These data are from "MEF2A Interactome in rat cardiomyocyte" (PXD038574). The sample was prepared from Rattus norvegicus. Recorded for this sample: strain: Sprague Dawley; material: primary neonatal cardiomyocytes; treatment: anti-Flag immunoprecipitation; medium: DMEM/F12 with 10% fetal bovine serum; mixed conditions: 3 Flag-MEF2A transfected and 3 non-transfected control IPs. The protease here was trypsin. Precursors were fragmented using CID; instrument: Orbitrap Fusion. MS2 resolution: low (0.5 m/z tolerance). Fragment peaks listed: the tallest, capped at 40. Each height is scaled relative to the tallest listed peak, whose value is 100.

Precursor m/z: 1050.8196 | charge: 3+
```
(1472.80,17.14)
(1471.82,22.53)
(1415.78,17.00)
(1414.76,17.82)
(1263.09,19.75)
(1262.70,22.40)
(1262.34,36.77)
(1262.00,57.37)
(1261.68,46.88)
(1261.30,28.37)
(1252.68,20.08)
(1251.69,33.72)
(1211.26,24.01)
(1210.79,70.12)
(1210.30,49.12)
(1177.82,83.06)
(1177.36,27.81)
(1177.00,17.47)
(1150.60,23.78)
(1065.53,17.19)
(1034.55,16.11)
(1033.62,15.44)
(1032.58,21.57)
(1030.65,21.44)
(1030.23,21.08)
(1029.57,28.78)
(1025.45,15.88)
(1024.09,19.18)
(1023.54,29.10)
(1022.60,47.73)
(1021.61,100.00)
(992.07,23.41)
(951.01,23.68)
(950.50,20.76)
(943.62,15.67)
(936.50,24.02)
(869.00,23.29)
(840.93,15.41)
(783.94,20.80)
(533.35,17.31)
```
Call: [iTRAQ8plex]-LDWSHNFTNM[Oxidation]LGYTEPQFTELMR, highly likely, 90%
Modifications: an iTRAQ 8-plex tag on the N-terminus and oxidation on M10
Molecular formula: C134[13C]7H208N35[15N]O42S2
Calculated mass: 3149.4893 Da
Share of listed intensity explained: 47%
Precursor neutral mass: 3149.437 Da
Ion assignments: 1021.61 is y8, 1150.60 is y9, 1251.69 is y10, 1414.76 is y11, 1471.82 is y12, 533.35 is b2, 943.62 is b5, 869.00 is b12^2, 950.50 is b13^2, 1065.53 is b15^2, 1177.82 is b17^2, 992.07 is b14-H2O^2, 1029.57 is a6, 783.94 is b10^2 or y13-H2O^2, 1022.60 is y8 iso1, 1252.68 is y10 iso1, 1415.78 is y11 iso1, 1472.80 is y12 iso1